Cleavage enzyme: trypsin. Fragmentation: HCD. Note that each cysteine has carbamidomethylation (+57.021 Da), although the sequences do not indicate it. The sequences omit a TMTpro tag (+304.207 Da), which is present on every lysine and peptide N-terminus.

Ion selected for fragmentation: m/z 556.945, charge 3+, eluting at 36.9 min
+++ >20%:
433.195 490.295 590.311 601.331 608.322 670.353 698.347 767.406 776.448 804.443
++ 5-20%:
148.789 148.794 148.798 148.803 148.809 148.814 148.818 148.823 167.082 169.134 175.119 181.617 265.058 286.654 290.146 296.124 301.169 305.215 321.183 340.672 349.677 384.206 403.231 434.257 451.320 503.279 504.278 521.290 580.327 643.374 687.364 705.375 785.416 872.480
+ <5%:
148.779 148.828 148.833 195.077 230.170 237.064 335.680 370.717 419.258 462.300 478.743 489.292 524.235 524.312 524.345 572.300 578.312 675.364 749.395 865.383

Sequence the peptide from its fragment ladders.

Neutral mass 1667.813 Da (precursor m/z 556.945, 3+).

For the y series, read from the C-terminus and start from water plus a proton (19.018):
y1 175.119: +156.101 = R
y2 290.146: +115.027 = D
y3 403.231: +113.085 = L/I
y4 504.278: +101.047 = T
y5 601.331: +97.053 = P
y? 865.383: +264.052 = unidentified residues
Beyond the last y ion, up to the whole peptide (MH+): 803.44 = unidentified residues

b series (read from the N-terminus; start 1.007, a proton):
b1 434.257: +433.250 = E with the terminal +304.21
b2 521.290: +87.033 = S
b3 608.322: +87.032 = S
b4 705.375: +97.053 = P
b5 804.443: +99.068 = V

From these steps alone: ESSPV[264.052 Da]PTLDR. L is written for L/I.

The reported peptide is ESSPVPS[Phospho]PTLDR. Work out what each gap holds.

The gap of 264.052 is PS[Phospho], calculated 264.051.
Total: 1667.809 Da calculated, 1667.813 Da from the precursor.

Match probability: 99%
Assignments:
b3	608.322
y7-H3PO4	767.406
y5	601.331
b3-H2O	590.311
b5	804.443
y7 2+	433.195
a5	776.448
y6-H3PO4	670.353
y4	504.278
internal-PS[Phospho]	265.058
y1	175.119
b1	434.257
b2	521.290
a3	580.327
b4-H2O	687.364
y7-H3PO4 2+	384.206
y3	403.231
b4	705.375
y5 2+	301.169
y2	290.146
b2-H2O	503.279
cleaved tag	305.215
internal-PS[Phospho]-CO	237.064
y7	865.383
y6-H3PO4 2+	335.680